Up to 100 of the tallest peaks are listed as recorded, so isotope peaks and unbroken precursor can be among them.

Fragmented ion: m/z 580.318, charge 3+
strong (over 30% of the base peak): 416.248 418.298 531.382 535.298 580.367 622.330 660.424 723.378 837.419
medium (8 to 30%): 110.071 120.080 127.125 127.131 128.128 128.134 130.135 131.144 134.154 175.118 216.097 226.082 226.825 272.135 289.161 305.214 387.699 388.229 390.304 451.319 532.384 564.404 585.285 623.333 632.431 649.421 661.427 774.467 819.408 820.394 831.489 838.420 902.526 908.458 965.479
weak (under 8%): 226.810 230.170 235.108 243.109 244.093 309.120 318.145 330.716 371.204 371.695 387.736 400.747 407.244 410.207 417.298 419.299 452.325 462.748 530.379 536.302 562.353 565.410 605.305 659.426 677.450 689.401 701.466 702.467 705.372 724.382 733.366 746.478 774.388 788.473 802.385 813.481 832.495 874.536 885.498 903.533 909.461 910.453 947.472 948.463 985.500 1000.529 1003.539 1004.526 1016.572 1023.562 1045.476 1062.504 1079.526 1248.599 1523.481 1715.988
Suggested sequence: [+304.2071]-LLENGANTSFVNR
Assignment confidence: 99%
Molecular formula: C69[13C]7H124N20[15N]2O24
Matched intensity: 75%
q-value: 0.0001
Precursor neutral mass: 1737.932 Da
Assignments:
  175.12 y1
  289.16 y2
  388.23 y3
  535.30 y4
  622.33 y5
  723.38 y6
  837.42 y7
  908.46 y8
  965.48 y9
  1079.53 y10
  418.30 b1
  531.38 b2
  660.42 b3
  774.47 b4
  831.49 b5
  902.53 b6
  1016.57 b7
  272.14 y2-NH3
  371.20 y3-NH3
  605.31 y5-NH3
  705.37 y6-H2O
  819.41 y7-H2O
  820.39 y7-NH3
  410.21 y7-H2O(2+)
  947.47 y9-H2O
  1062.50 y10-NH3
  813.48 b5-H2O
  885.50 b6-NH3
  390.30 a1
  632.43 a3
  874.54 a6
  216.10 internal-NT
  226.08 internal-EN-H2O
  235.11 internal-SF
  243.11 internal-NGA
  244.09 internal-EN
  120.08 imm(F)
  305.21 intact tag
  127.13 reporter ion
  127.13 reporter ion
  128.13 reporter ion
  128.13 reporter ion
  130.14 reporter ion
  131.14 reporter ion
  134.15 reporter ion
  419.30 b1 M+1
  532.38 b2 M+1
  536.30 y4 M+1
  623.33 y5 M+1
  661.43 b3 M+1
  724.38 y6 M+1
  832.50 b5 M+1
  838.42 y7 M+1
  903.53 b6 M+1
  909.46 y8 M+1

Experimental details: Proteins were cut into peptides with trypsin. The instrument in this experiment was Orbitrap Fusion Lumos.